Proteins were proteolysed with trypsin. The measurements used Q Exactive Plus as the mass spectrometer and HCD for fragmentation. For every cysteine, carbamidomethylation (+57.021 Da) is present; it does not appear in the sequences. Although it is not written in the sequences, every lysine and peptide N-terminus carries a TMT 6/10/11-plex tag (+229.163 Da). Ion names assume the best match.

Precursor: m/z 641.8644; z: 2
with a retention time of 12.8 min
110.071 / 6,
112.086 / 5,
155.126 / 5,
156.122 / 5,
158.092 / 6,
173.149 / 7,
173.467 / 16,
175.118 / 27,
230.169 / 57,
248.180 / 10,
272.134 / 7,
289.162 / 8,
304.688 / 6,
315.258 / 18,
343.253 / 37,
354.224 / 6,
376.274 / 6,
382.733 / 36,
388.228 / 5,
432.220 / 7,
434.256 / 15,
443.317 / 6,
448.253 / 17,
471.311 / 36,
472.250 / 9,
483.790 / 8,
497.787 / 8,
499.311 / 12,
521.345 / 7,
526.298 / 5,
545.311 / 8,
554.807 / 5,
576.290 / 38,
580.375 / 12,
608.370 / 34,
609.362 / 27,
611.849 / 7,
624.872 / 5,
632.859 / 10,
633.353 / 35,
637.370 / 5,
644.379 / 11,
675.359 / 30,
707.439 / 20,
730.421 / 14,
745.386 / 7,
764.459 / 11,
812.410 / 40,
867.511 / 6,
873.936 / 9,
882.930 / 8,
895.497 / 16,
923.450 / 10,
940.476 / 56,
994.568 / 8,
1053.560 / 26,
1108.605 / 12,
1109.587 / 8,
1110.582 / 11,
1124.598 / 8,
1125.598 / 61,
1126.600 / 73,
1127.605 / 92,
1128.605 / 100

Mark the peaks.
110.071: H immonium; 112.086: R-NH3 immonium; 158.092: y1-NH3+; 175.118: y1+; 230.169: intact tag; 272.134: y3-NH3+; 289.162: y3+; 315.258: a1+; 343.253: b1+; 382.733: b5++; 388.228: y4+; 443.317: a2+; 448.253: b6++; 471.311: b2+; 497.787: b7++; 526.298: b8++; 554.807: b9++; 576.290: y6+; 580.375: a3+; 608.370: b3+; 632.859: p-H2O++; 633.353: p-NH3++; 675.359: y7+; 707.439: b4+; 764.459: b5+; 812.410: y8+; 895.497: b6+; 923.450: y9-NH3+; 940.476: y9+; 994.568: b7+; 1108.605: b9+

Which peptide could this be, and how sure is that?
LQHVGMVGGR (99%)